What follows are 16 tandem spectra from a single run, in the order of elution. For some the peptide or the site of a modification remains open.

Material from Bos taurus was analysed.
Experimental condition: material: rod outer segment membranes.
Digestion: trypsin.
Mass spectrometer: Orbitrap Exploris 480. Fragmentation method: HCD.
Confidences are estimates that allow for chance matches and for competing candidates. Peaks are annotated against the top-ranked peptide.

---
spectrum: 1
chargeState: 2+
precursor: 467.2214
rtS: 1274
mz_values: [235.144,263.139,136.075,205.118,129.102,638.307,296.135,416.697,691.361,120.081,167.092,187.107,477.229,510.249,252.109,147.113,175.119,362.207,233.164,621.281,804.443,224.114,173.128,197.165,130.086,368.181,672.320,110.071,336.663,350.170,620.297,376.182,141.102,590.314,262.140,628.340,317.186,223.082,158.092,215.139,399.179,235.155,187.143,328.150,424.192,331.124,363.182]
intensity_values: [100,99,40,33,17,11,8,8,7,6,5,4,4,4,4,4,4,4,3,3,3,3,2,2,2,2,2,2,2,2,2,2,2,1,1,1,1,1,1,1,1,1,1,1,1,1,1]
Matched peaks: [(175.12, "y1"), (363.18, "y3"), (510.25, "y4"), (638.31, "y5"), (416.70, "y6++"), (296.14, "b2"), (424.19, "b3"), (158.09, "y1-NH3"), (621.28, "y5-NH3"), (110.07, "imm. H"), (120.08, "imm. F")]
Match: TH[Carbamidomethyl]QFMGR
Reliability: 40%
Next best: -

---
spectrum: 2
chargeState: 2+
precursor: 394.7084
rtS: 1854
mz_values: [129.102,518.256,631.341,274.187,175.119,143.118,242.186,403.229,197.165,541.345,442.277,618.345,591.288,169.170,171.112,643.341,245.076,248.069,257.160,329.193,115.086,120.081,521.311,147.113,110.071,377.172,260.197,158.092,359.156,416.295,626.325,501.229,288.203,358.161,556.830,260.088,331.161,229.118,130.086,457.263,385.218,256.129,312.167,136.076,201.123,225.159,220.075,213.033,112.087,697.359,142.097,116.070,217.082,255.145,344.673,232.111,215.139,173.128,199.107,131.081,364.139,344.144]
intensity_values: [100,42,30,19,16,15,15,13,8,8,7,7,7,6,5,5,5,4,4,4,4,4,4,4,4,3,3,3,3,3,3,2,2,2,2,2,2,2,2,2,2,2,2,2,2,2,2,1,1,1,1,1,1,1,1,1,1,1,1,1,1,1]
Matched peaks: [(175.12, "y1"), (329.19, "y3"), (442.28, "y4"), (541.35, "y5"), (248.07, "b2"), (158.09, "y1-NH3"), (255.15, "y2-NH3"), (312.17, "y3-NH3"), (220.08, "a2"), (112.09, "imm. R-NH3")]
Match: SC[Carbamidomethyl]VLGPR
Reliability: 70%
Next best: -

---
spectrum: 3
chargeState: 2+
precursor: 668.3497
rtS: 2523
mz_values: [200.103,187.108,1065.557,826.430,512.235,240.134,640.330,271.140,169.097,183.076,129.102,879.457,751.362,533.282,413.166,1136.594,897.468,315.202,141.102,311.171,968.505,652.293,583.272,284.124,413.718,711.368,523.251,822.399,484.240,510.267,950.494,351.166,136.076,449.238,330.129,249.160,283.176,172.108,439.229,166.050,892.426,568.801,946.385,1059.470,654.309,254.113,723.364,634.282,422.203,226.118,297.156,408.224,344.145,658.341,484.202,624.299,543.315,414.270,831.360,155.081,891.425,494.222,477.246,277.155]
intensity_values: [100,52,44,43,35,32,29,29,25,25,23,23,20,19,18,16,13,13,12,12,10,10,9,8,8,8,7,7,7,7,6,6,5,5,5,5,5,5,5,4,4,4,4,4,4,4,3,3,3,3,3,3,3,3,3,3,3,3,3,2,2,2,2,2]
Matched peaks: [(187.11, "y2"), (315.20, "y3"), (414.27, "y4"), (543.32, "y5"), (658.34, "y6"), (826.43, "y8"), (413.72, "y8++"), (897.47, "y9"), (449.24, "y9++"), (968.51, "y10"), (1065.56, "y11"), (533.28, "y11++"), (1136.59, "y12"), (568.80, "y12++"), (200.10, "b2"), (271.14, "b3"), (439.23, "b5"), (510.27, "b6"), (169.10, "y2-H2O"), (640.33, "y6-H2O"), (711.37, "y7-H2O"), (879.46, "y9-H2O"), (950.49, "y10-H2O"), (183.08, "b2-NH3"), (254.11, "b3-NH3"), (351.17, "b4-NH3"), (422.20, "b5-NH3"), (172.11, "a2"), (240.13, "APA internal"), (284.12, "PAD internal"), (297.16, "QAP internal"), (311.17, "APAA internal"), (344.15, "DEV internal"), (408.22, "PAAPA internal"), (413.17, "PADE internal"), (512.24, "PADEV internal"), (523.25, "PAAPAD internal")]
Match: AQAPAAPADEVKPA
Reliability: 99%
Next best: -
PTMs: none | Theoretical neutral mass: 1334.6830 Da | Backbone bonds with an ion: 10 of 13 | Organism: Bos taurus

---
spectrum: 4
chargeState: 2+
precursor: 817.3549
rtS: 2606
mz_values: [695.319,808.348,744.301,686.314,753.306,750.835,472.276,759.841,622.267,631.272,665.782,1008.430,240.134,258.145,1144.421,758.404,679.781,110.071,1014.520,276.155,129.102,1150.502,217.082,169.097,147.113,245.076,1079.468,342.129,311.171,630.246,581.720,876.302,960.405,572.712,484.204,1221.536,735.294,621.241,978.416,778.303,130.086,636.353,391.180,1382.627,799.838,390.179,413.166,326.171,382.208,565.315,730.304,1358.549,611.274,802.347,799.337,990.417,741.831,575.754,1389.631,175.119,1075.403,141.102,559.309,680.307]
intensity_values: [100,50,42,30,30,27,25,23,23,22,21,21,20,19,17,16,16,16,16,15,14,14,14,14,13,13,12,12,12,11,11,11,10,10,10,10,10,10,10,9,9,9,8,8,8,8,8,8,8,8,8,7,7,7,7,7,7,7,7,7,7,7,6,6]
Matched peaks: [(147.11, "y1"), (276.16, "y2"), (472.28, "y4"), (559.31, "y5"), (758.40, "y8"), (1008.43, "y10"), (1079.47, "y11"), (1150.50, "y12"), (575.75, "y12++"), (1221.54, "y13"), (611.27, "y13++"), (1389.63, "y15"), (695.32, "y15++"), (759.84, "y16++"), (245.08, "b2"), (342.13, "b3"), (413.17, "b4"), (484.20, "b5"), (876.30, "b9"), (1075.40, "b12"), (1358.55, "b15"), (129.10, "y1-H2O"), (130.09, "y1-NH3"), (258.15, "y2-H2O"), (990.42, "y10-H2O"), (686.31, "y15-H2O++"), (750.84, "y16-H2O++"), (1144.42, "b13-H2O"), (217.08, "a2"), (808.35, "precursor-H2O++"), (141.10, "PA-CO internal"), (169.10, "PA internal"), (240.13, "PAA internal"), (311.17, "PAAA internal"), (326.17, "PVE internal"), (382.21, "PAAAA internal")]
Match: DEPAAAAPDAGASPVEK with a calcium ion in place of two protons (+37.947 Da); the site is not settled
Reliability: 90%
Next best: -
Organism: Bos taurus

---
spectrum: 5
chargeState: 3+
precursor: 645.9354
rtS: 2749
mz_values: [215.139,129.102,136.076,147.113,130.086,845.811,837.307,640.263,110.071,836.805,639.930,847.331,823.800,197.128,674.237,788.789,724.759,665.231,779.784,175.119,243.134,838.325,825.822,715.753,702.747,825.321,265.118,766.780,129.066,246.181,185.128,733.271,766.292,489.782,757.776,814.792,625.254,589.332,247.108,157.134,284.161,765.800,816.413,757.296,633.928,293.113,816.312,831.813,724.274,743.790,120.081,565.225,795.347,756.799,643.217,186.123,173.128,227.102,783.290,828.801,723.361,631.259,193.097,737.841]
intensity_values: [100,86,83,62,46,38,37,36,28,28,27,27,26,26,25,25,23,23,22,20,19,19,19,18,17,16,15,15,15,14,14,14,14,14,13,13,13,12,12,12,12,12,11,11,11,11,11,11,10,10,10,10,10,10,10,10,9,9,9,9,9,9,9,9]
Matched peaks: [(147.11, "y1"), (246.18, "y2"), (589.33, "y5"), (765.80, "y13++"), (847.33, "y14++"), (565.23, "y14+++"), (243.13, "b2"), (674.24, "b11++"), (724.76, "b12++"), (788.79, "b13++"), (845.81, "b14++"), (129.10, "y1-H2O"), (130.09, "y1-NH3"), (756.80, "y13-H2O++"), (757.30, "y13-NH3++"), (838.33, "y14-H2O++"), (665.23, "b11-H2O++"), (715.75, "b12-H2O++"), (779.78, "b13-H2O++"), (836.81, "b14-H2O++"), (215.14, "a2"), (639.93, "precursor-H2O+++"), (640.26, "precursor-NH3+++"), (110.07, "imm. H"), (136.08, "imm. Y"), (837.31, "b14-H2O++ 13C")]
Match: EIYSHMTC[Carbamidomethyl]ATDTQNVK plus a calcium ion in place of two protons (+37.947 Da), site not determined
Reliability: 40%
Next best: -

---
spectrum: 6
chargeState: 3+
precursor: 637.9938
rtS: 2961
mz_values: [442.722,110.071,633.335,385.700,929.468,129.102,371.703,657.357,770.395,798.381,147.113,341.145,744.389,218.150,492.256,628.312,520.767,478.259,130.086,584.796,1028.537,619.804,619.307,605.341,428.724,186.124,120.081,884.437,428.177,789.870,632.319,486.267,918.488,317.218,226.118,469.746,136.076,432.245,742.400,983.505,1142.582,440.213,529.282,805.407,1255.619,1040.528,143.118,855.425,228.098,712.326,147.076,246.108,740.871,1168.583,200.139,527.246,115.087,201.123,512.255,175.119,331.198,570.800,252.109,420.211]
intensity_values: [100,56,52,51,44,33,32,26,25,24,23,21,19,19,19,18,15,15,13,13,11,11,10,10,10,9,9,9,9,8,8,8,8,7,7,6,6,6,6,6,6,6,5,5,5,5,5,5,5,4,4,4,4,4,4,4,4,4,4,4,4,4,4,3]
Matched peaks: [(147.11, "y1"), (218.15, "y2"), (317.22, "y3"), (432.25, "y4"), (657.36, "y6"), (744.39, "y7"), (929.47, "y9"), (1028.54, "y10"), (1142.58, "y11"), (486.27, "b4"), (633.34, "b5"), (770.40, "b6"), (385.70, "b6++"), (884.44, "b7"), (442.72, "b7++"), (983.51, "b8"), (492.26, "b8++"), (1040.53, "b9"), (520.77, "b9++"), (1168.58, "b10"), (584.80, "b10++"), (1255.62, "b11"), (628.31, "b11++"), (740.87, "b13++"), (798.38, "b14++"), (129.10, "y1-H2O"), (130.09, "y1-NH3"), (200.14, "y2-H2O"), (201.12, "y2-NH3"), (855.43, "y8-NH3"), (512.26, "b9-NH3++"), (619.31, "b11-H2O++"), (619.80, "b11-NH3++"), (789.87, "b14-NH3++"), (605.34, "a5"), (742.40, "a6"), (632.32, "precursor-NH3+++"), (226.12, "PQ internal"), (252.11, "HN internal"), (341.15, "PQD internal"), (428.18, "SPQD internal"), (440.21, "PQDV internal"), (110.07, "imm. H"), (120.08, "imm. F")]
Match: SRELFHNVGQSPQDVAK
Reliability: 99%
Next best: -
PTMs: none | Theoretical neutral mass: 1910.9599 Da | Backbone bonds with an ion: 12 of 16 | Organism: Bos taurus

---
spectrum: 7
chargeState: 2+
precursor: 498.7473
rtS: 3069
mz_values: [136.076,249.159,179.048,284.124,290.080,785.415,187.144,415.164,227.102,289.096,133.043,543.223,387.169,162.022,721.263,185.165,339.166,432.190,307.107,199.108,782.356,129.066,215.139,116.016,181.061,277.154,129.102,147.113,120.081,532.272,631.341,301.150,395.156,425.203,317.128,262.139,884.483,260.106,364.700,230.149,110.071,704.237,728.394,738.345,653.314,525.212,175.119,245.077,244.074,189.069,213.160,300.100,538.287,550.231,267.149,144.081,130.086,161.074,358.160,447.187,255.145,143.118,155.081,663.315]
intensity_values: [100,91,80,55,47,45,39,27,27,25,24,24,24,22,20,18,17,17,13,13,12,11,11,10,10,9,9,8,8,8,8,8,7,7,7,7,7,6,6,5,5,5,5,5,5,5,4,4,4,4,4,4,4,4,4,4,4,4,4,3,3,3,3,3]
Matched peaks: [(147.11, "y1"), (262.14, "y2"), (425.20, "y3"), (538.29, "y4"), (653.31, "y5"), (782.36, "y6"), (215.14, "b2"), (129.10, "y1-H2O"), (130.09, "y1-NH3"), (187.14, "a2"), (136.08, "imm. Y")]
Match: TLEDIYDK
Reliability: 90%
Next best: -
PTMs: none | Theoretical neutral mass: 995.4811 Da | Backbone bonds with an ion: 6 of 7 | Organism: Bos taurus

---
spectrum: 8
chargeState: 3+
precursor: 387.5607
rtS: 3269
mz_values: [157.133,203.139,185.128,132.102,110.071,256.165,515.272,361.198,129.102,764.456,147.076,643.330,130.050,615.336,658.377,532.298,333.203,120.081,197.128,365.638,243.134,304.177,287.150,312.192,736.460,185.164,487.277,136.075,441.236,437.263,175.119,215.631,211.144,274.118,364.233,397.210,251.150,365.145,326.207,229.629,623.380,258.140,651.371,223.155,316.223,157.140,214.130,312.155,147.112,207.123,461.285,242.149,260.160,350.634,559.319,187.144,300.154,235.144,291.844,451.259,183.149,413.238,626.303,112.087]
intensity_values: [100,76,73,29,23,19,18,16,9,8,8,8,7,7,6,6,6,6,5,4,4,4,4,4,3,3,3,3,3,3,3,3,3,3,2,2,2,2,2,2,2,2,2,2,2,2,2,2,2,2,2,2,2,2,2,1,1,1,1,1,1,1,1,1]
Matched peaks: [(147.08, "y1"), (260.16, "y2"), (623.38, "y5"), (304.18, "b2"), (441.24, "b3"), (651.37, "b5"), (764.46, "b6"), (451.26, "b7++"), (130.05, "y1-NH3"), (242.15, "y2-H2O"), (243.13, "y2-NH3"), (287.15, "b2-NH3"), (413.24, "a3"), (736.46, "a6"), (110.07, "imm. H"), (112.09, "imm. R-NH3"), (120.08, "imm. F")]
Match: FRHPLLHIQ
Reliability: 90%
Next best: -
PTMs: none | Theoretical neutral mass: 1159.6614 Da | Backbone bonds with an ion: 7 of 8 | Organism: Bos taurus

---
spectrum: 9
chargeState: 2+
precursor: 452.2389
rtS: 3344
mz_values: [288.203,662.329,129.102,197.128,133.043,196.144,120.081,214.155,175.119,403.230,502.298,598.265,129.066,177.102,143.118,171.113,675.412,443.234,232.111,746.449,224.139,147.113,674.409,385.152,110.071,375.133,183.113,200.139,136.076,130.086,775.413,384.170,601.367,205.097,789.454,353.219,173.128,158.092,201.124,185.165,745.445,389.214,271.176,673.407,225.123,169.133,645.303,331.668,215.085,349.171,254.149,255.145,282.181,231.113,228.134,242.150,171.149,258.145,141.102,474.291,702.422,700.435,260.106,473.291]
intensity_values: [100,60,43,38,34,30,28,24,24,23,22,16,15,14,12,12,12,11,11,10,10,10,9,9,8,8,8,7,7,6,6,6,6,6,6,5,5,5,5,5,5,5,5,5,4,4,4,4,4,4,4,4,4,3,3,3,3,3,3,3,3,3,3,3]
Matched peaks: [(175.12, "y1"), (288.20, "y2"), (403.23, "y3"), (502.30, "y4"), (662.33, "y5"), (331.67, "y5++"), (775.41, "y6"), (242.15, "b2"), (158.09, "y1-NH3"), (271.18, "y2-NH3"), (645.30, "y5-NH3"), (224.14, "b2-H2O"), (225.12, "b2-NH3"), (384.17, "b3-H2O"), (385.15, "b3-NH3"), (598.27, "b5-H2O"), (214.16, "a2"), (443.23, "precursor-H2O++"), (232.11, "C[Carbamidomethyl]V-CO internal"), (260.11, "C[Carbamidomethyl]V internal"), (375.13, "C[Carbamidomethyl]VD internal"), (133.04, "imm. C(cam)")]
Match: QIC[Carbamidomethyl]VDIR
Reliability: 99%
Next best: -
PTMs: carbamidomethylation on C3 | Theoretical neutral mass: 902.4644 Da | Backbone bonds with an ion: 6 of 6 | Organism: Bos taurus

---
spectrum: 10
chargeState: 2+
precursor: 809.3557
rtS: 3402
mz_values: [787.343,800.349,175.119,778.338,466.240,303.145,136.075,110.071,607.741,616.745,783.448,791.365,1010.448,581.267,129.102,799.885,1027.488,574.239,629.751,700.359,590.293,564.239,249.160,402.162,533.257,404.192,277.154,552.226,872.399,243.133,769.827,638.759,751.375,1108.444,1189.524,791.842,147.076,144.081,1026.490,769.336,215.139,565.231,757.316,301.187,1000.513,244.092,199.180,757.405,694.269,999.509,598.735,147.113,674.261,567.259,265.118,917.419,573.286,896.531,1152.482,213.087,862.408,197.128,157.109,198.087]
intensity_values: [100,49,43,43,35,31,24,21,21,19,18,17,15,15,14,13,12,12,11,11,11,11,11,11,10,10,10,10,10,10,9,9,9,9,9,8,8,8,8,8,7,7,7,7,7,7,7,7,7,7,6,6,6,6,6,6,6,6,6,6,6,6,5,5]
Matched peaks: [(175.12, "y1"), (466.24, "y3"), (581.27, "y4"), (751.38, "y6"), (574.24, "y9++"), (638.76, "y10++"), (700.36, "b6"), (1152.48, "b10"), (157.11, "y1-H2O"), (564.24, "y4-NH3"), (565.23, "y9-H2O++"), (629.75, "y10-H2O++"), (199.18, "a2"), (800.35, "precursor-H2O++"), (136.08, "imm. Y")]
Match: ILDETQEAVDYQR with a calcium ion in place of two protons (+37.947 Da) (unlocalised)
Reliability: 90%
Next best: -
Organism: Bos taurus

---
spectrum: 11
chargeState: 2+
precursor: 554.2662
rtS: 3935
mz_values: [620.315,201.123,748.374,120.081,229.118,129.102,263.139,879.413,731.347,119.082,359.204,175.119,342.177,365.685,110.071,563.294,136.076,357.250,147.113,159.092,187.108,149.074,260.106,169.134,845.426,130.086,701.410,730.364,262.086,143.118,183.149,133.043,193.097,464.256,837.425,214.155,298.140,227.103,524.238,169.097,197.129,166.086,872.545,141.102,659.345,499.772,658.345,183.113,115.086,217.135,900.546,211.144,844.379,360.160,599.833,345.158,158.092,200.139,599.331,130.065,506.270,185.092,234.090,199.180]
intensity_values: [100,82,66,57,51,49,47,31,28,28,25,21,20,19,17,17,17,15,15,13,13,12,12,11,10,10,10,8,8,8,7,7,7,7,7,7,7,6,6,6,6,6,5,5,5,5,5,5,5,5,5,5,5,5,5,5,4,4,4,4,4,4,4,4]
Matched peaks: [(175.12, "y1"), (359.20, "y3"), (506.27, "y4"), (563.29, "y5"), (620.32, "y6"), (748.37, "y7"), (879.41, "y8"), (229.12, "b2"), (360.16, "b3"), (158.09, "y1-NH3"), (342.18, "y3-NH3"), (730.36, "y7-H2O"), (731.35, "y7-NH3"), (365.69, "y7-H2O++"), (201.12, "a2"), (185.09, "PS internal"), (260.11, "MQ internal"), (120.08, "imm. F")]
Match: DLMQGGFPSR
Reliability: 99%
Next best: -
PTMs: none | Theoretical neutral mass: 1106.5179 Da | Backbone bonds with an ion: 7 of 9 | Organism: Bos taurus

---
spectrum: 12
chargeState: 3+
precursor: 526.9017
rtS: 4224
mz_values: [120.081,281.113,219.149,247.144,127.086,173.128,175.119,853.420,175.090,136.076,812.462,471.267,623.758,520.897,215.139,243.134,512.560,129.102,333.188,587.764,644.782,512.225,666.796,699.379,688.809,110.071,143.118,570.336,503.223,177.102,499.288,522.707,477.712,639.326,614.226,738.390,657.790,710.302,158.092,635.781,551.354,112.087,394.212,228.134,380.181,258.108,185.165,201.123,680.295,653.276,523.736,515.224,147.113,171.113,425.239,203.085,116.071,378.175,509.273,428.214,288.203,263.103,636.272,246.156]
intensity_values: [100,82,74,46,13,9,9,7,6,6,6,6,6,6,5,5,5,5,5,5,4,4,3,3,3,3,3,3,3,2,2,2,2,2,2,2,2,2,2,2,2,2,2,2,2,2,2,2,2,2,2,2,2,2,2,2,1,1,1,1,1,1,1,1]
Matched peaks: no assignments
Match: none found

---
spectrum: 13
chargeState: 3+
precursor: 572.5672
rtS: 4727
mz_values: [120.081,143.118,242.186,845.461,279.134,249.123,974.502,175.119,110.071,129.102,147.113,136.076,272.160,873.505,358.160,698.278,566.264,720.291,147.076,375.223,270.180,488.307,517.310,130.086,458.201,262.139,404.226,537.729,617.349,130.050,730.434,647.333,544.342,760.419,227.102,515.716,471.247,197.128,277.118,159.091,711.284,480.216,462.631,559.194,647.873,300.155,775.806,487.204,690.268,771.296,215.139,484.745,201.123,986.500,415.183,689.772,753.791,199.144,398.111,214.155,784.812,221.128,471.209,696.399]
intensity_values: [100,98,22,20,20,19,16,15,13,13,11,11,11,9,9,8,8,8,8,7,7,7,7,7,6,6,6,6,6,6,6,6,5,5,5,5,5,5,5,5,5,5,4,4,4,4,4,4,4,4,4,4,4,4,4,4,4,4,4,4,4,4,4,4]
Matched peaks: [(175.12, "y1"), (404.23, "y3"), (517.31, "y4"), (537.73, "y8++"), (720.29, "y11++"), (784.81, "y12++"), (277.12, "b2"), (711.28, "y11-H2O++"), (775.81, "y12-H2O++"), (249.12, "a2"), (120.08, "imm. F"), (136.08, "imm. Y")]
Match: FESYDDEFQLTQR, carrying a calcium ion in place of two protons (+37.947 Da) at an undetermined site
Reliability: 60%
Next best: -

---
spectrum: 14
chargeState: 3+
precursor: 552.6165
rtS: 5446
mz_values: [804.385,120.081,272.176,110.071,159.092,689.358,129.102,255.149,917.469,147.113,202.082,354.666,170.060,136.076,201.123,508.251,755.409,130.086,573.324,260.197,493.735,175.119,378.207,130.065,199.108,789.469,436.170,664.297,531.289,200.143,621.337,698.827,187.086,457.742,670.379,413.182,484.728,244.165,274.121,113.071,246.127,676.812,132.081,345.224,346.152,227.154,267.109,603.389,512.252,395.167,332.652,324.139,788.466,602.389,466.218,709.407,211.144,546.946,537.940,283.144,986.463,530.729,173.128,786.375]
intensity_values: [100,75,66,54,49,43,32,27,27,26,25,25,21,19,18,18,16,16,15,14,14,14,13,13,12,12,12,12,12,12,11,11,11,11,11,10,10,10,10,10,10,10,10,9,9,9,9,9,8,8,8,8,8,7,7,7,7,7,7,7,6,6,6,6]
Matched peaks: [(147.11, "y1"), (260.20, "y2"), (573.32, "y5"), (670.38, "y6"), (267.11, "b2"), (395.17, "b3"), (508.25, "b4"), (621.34, "b5"), (986.46, "b8"), (493.74, "b8++"), (698.83, "b12++"), (129.10, "y1-H2O"), (130.09, "y1-NH3"), (484.73, "b8-H2O++"), (546.95, "precursor-NH3+++"), (110.07, "imm. H")]
Match: HEQILVLDPPTDLK with a calcium ion in place of two protons (+37.947 Da); the site is not settled
Reliability: 90%
Next best: -
Organism: Bos taurus

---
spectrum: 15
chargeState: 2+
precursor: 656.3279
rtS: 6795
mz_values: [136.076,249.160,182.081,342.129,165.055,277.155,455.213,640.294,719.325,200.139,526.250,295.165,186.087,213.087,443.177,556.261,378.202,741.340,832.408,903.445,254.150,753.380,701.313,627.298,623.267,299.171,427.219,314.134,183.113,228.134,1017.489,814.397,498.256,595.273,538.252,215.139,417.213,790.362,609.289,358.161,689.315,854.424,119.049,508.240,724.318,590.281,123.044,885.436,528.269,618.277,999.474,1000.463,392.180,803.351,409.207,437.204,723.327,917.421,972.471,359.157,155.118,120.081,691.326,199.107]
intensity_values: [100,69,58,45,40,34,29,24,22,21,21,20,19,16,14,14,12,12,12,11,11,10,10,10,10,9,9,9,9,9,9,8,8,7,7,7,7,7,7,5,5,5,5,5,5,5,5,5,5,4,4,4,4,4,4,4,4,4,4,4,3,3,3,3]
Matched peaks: [(182.08, "y1"), (295.17, "y2"), (409.21, "y3"), (277.16, "b2"), (378.20, "b3"), (590.28, "b5"), (719.33, "b6"), (832.41, "b7"), (903.45, "b8"), (1017.49, "b9"), (392.18, "y3-NH3"), (917.42, "y8-NH3"), (701.31, "b6-H2O"), (814.40, "b7-H2O"), (885.44, "b8-H2O"), (999.47, "b9-H2O"), (1000.46, "b9-NH3"), (249.16, "a2"), (691.33, "a6"), (186.09, "AN internal"), (199.11, "TP internal"), (200.14, "NL-CO internal"), (213.09, "PD internal"), (215.14, "IT internal"), (228.13, "NL internal"), (299.17, "LAN internal"), (314.13, "TPD internal"), (342.13, "PDE internal"), (358.16, "DEL internal"), (427.22, "ITPD internal"), (443.18, "TPDE internal"), (455.21, "PDEL internal"), (526.25, "PDELA internal"), (640.29, "PDELAN internal"), (136.08, "imm. Y")]
Match: YITPDELANLY
Reliability: 99%
Next best: -
PTMs: none | Theoretical neutral mass: 1310.6394 Da | Backbone bonds with an ion: 8 of 10

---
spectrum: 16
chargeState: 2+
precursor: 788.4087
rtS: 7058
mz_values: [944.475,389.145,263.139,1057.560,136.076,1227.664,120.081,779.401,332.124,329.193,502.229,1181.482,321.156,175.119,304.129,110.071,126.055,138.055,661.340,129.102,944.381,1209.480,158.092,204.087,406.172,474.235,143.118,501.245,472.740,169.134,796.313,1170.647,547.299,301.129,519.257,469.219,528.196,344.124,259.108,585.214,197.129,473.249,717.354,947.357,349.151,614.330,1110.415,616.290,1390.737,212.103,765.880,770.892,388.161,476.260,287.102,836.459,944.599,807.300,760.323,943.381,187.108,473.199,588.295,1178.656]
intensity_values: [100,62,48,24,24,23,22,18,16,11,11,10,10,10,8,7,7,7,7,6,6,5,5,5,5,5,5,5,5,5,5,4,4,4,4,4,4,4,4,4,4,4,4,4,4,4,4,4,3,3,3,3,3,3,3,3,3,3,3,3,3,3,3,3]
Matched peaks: [(175.12, "y1"), (329.19, "y3"), (476.26, "y4"), (547.30, "y5"), (661.34, "y6"), (944.48, "y8"), (472.74, "y8++"), (1057.56, "y9"), (1170.65, "y10"), (1227.66, "y11"), (614.33, "y11++"), (1390.74, "y12"), (349.15, "b2"), (406.17, "b3"), (519.26, "b4"), (332.12, "b2-NH3"), (388.16, "b3-H2O"), (389.15, "b3-NH3"), (501.25, "b4-H2O"), (502.23, "b4-NH3"), (158.09, "a1"), (321.16, "a2"), (779.40, "precursor-H2O++"), (301.13, "WN internal"), (469.22, "PWNA internal"), (616.29, "PWNAF internal"), (120.08, "imm. F"), (136.08, "imm. Y")]
Match: [Carbamidomethyl]-QYGIIPWNAFPGR
Reliability: 35%
Next best: -